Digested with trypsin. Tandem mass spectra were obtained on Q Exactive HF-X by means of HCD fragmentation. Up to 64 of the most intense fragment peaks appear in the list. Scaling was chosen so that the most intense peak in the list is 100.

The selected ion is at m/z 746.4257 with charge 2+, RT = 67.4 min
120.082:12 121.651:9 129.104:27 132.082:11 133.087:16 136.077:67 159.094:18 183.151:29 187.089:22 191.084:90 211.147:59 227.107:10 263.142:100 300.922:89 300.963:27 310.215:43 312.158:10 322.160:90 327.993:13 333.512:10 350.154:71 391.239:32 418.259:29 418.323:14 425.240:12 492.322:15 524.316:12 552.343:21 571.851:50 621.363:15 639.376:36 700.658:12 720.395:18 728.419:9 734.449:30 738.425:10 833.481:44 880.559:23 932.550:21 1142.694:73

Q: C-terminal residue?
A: Phenylalanine (F).

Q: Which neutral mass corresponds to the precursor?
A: With 1.00728 as the proton mass, (m/z − 1.00728) × 2 = 1490.837 Da.

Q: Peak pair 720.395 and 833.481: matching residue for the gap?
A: Observed 113.086, residue mass 113.084, matched to leucine or isoleucine (L/I).

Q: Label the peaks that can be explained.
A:
y2 263.142
y3 391.239
y6 720.395
y7 833.481
y8 932.550
y10 1142.694
y10^2+ 571.851
b2 350.154
a2 322.160
PL-28 internal 183.151
PL internal 211.147
PLV internal 310.215
PLVLE internal 552.343
PLVLES internal 639.376
imm(F) 120.082
imm(Y) 136.077
imm(W) 159.094

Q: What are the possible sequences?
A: YWPLVLESIKPF
Confidence in the match: confident

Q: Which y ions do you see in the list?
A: y2, y3, y6, y7, y8 and y10.